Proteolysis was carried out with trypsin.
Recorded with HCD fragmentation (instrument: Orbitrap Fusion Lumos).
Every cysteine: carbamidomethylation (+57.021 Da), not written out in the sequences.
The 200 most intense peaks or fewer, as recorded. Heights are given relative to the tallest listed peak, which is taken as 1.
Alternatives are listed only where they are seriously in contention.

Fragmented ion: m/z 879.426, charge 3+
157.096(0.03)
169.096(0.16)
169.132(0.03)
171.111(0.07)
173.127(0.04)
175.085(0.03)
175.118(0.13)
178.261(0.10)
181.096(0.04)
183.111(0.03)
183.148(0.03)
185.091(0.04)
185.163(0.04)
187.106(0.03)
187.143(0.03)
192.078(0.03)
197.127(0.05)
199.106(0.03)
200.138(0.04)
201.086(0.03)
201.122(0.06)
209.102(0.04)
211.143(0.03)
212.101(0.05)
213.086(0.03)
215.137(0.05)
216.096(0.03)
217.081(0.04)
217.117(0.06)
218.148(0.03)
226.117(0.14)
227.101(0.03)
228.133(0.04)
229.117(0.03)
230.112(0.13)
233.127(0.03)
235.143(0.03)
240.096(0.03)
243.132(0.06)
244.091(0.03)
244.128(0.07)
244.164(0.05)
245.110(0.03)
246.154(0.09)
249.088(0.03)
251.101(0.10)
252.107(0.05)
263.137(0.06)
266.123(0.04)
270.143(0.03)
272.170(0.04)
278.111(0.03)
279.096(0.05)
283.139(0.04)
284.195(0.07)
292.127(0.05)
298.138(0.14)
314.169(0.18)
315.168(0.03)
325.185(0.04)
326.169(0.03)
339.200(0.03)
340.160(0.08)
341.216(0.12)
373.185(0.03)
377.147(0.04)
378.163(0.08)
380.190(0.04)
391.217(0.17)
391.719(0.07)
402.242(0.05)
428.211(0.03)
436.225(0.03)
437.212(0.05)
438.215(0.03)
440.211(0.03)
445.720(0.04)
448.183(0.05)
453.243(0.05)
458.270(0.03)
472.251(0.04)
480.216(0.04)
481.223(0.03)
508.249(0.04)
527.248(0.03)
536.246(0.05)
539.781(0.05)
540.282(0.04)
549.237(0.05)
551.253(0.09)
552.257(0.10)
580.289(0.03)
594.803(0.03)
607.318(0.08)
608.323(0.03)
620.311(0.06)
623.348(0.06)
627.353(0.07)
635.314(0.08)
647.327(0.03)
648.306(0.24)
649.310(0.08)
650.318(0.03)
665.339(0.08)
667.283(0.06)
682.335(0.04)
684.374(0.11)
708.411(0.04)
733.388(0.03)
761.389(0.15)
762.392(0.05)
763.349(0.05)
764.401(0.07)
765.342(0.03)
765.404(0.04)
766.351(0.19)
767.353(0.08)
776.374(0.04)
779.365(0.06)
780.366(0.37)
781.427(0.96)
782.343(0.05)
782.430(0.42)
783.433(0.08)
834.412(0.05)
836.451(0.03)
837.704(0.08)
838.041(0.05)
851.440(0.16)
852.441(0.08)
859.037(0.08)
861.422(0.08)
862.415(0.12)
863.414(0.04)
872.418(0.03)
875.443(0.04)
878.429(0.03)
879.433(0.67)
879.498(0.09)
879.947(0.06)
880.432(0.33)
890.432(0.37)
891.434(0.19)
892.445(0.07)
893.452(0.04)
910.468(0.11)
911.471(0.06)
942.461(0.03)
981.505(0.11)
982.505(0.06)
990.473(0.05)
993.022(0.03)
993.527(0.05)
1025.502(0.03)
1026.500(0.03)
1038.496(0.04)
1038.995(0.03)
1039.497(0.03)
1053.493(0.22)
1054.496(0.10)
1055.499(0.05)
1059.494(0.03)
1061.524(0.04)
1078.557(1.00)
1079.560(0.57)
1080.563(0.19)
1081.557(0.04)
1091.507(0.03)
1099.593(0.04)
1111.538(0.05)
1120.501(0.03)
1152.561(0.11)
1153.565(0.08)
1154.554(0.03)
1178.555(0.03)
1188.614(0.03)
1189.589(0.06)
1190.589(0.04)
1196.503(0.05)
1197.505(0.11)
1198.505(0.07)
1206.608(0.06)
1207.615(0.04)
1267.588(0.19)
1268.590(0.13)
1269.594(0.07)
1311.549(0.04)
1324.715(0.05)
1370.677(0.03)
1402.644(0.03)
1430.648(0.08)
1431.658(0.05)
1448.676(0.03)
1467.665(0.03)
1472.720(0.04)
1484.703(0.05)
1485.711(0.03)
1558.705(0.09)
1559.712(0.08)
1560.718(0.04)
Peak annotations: PA internal 169.096, y1 175.118, PE-CO internal 199.106, QV-CO internal 200.138, AE internal 201.086, EV-CO internal 201.122, b2 209.102, GGP internal 212.101, LE-CO internal 215.137, QP internal 226.117, PE internal 227.101, QV internal 228.133, EV internal 229.117, YV-CO internal 235.143, LE internal 243.132, DY-CO internal 251.101, HGG internal 252.107, YV internal 263.137, b3 266.123, DY internal 279.096, GPQ internal 283.139, YQ internal 292.127, PAE internal 298.138, PEV internal 326.169, YVD internal 378.163, PGPQ internal 380.190, y7^2+ 391.217, y7^2+ 13C 391.719, y3 402.242, b9^2+ 445.720, PQQV internal 453.243, PGPQQ internal 508.249, b10^2+ 527.248, y10^2+ 539.781, y10^2+ 13C 540.282, b6 549.237, y11-H2O^2+ 594.803, PGPQQV internal 607.318, PGPQQV internal 13C 608.323, a7 620.311, y5 627.353, b7 648.306, b7 13C 649.310, b7 13C2 650.318, y6 684.374, b8 761.389, b8 13C 762.392, y7-NH3 764.401, y7-NH3 13C 765.404, y7 781.427, y7 13C 782.430, y7 13C2 783.433, b9-H2O 872.418, b9 890.432, b9 13C 891.434, b9 13C2 892.445, b9 13C3 893.452, y8 910.468, y8 13C 911.471, y9 981.505, y9 13C 982.505, a10 1025.502, a10 13C 1026.500, b10 1053.493, b10 13C 1054.496, b10 13C2 1055.499, y10-NH3 1061.524, y10 1078.557, y10 13C 1079.560, y10 13C2 1080.563, y10 13C3 1081.557, b11 1152.561, b11 13C 1153.565, y11-H2O 1188.614, y11-NH3 1189.589, y11-NH3 13C 1190.589, y11 1206.608, y11 13C 1207.615, b12 1267.588, b12 13C 1268.590, b12 13C2 1269.594, b13 1430.648, b13 13C 1431.658, y13-NH3 1467.665, y13 1484.703, y13 13C 1485.711, b14 1558.705, b14 13C 1559.712, b14 13C2 1560.718
Assignment: AHGGPEVLEYVDYQPAEPGPQQVR 0.99
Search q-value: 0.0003 | Precursor neutral mass: 2635.256 Da | Order not fixed by the main ion series: A1-H2, G4-E6, P20-Q21, Q22-V23